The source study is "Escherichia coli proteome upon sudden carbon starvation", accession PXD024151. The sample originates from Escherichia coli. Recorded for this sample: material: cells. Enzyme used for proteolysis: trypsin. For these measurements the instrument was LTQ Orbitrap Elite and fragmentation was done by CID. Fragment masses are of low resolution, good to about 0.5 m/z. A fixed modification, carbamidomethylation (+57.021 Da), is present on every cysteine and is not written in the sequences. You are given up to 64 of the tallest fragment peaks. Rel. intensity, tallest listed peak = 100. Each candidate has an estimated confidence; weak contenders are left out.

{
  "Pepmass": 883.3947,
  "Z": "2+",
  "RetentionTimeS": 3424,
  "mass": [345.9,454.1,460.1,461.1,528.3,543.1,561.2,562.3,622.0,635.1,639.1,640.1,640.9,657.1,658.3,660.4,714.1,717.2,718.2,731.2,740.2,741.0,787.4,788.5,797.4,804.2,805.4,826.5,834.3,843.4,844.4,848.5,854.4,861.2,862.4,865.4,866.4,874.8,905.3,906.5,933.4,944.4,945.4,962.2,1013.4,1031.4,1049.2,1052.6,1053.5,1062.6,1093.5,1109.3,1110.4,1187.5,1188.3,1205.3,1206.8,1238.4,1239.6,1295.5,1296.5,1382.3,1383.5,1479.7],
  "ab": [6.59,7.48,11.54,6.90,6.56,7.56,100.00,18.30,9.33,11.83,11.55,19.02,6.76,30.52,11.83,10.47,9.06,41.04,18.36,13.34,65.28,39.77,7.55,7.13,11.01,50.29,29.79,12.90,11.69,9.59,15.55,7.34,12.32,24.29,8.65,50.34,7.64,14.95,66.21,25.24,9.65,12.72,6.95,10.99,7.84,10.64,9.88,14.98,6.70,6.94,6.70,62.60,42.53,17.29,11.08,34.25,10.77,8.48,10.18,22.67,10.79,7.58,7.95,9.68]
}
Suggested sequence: N(deam)GNPSGEGFTSGVTNNGR
Match confidence: 90%
Lower-ranked matches: NGN(deam)PSGEGFTSGVTNNGR [10%]
Localization is not certain.
Chemical formula: C70H108N24O30
Precursor error: +4.8 ppm
Share of listed intensity explained: 67%
Backbone bonds with an ion: 13 of 17
From protein: Outer membrane porin C (ompC, P06996)
Residues: 174-191
Protein's organism: Escherichia coli
Residues the ladder does not order: N1-G2, P4-S5, N16-R18
Ion assignments (top candidate): 561.2 [y5], 905.3 [y9], 740.2 [y15++], 1109.3 [y11], 804.2 [y8], 1110.4 [y11 13C], 717.2 [y7], 1205.3 [b13], 657.1 [b7], 805.4 [y8 13C], 861.2 [b9], 1295.5 [y13], 640.1 [b7-NH3], 718.2 [y7 13C], 562.3 [y5 13C], 1187.5 [b13-H2O], 731.2 [y15-H2O++], 658.3 [b7 13C], 639.1 [b7-H2O], 460.1 [y4], 797.4 [y16++], 962.2 [b10], 1296.5 [y13 13C], 660.4 [y6], 1049.2 [b11], 714.1 [b8], 1238.4 [y12], 543.1 [y5-H2O], 787.4 [y8-NH3], 454.1 [b5-NH3], 640.9 [b7-NH3 13C], 345.9 [y3], 528.3 [b6]